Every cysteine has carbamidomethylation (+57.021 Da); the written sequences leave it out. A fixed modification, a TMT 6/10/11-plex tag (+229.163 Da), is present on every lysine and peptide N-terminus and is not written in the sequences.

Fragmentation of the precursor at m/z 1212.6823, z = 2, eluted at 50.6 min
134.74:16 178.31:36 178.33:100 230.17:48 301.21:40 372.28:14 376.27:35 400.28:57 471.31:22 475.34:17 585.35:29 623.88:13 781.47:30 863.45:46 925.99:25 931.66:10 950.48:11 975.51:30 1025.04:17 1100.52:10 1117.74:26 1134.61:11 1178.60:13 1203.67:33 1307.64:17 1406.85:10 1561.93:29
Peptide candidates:
  AVANYDSVEEGEKVVK, 99%
Chemical formula: C99[13C]12H181N22[15N]3O34
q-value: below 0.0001
Protein: Peroxisomal multifunctional enzyme type 2 (HSD17B4, P51659)
Protein positions: 69-84
Organism: Homo sapiens
Peak assignments: 400.28 (b2+), 230.17 (cleaved tag), 863.45 (b6+), 301.21 (b1+), 376.27 (y1+), 1203.67 (prec-H2O++), 781.47 (y10++), 975.51 (b14++), 1561.93 (y10+), 585.35 (b4+), 1117.74 (y6+), 925.99 (b13++), 471.31 (b3+), 1025.04 (b15++), 475.34 (y2+), 1307.64 (b10+), 372.28 (a2+), 1178.60 (b9+), 950.48 (b7+), 931.66 (y4+)

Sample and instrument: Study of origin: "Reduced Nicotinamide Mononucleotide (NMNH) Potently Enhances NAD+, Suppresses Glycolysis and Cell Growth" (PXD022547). Species: Homo sapiens. Sample details: material: cultured cells. Peptides were produced with trypsin as the protease. Peptides were fragmented with HCD and the spectra were recorded on Orbitrap Fusion Lumos.